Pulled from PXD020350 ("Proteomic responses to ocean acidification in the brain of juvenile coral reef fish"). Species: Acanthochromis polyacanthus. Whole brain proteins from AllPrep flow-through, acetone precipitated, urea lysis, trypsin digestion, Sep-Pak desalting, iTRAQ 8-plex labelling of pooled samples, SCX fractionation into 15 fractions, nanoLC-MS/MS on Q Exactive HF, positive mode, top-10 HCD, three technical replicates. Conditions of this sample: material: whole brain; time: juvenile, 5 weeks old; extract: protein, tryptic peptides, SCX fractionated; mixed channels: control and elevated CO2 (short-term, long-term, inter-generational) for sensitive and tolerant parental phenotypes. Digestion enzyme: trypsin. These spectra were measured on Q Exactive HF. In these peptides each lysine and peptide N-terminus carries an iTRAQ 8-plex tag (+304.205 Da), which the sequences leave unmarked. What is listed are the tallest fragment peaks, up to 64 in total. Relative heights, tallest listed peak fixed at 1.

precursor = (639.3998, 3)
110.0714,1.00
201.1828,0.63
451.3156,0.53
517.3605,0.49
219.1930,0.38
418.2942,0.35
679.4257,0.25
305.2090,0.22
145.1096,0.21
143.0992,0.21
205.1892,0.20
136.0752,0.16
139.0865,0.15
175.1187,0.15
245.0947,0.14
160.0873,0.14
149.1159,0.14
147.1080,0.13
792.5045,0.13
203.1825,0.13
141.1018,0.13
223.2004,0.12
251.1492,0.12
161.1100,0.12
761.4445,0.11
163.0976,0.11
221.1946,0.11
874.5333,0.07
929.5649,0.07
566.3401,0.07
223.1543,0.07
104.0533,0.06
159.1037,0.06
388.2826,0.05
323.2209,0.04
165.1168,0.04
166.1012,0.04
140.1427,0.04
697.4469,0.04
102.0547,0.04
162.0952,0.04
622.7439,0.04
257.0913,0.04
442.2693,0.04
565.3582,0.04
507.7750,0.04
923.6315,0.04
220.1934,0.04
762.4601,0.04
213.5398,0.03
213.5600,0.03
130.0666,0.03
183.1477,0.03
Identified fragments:
451.3156: y1 +K
566.3401: y2 +D
679.4257: y3 +L
792.5045: y4 +L
929.5649: y5 +H
418.2942: b1 +L
517.3605: b2 +V
761.4445: b4 +PM[+15.9949]
874.5333: b5 +I
697.4469: b4-CH4SO
223.1543: int IH-CO
245.0947: int PM[+15.9949]
251.1492: int IH
104.0533: imm. M
110.0714: imm. H
305.2090: cleaved tag
Leading candidate: LVPM[+15.9949]IIHLLDK
Assignment confidence: 0.99
Mods: oxidation on M4; Matched intensity: 48%; Stretches of unproven order: P3-M4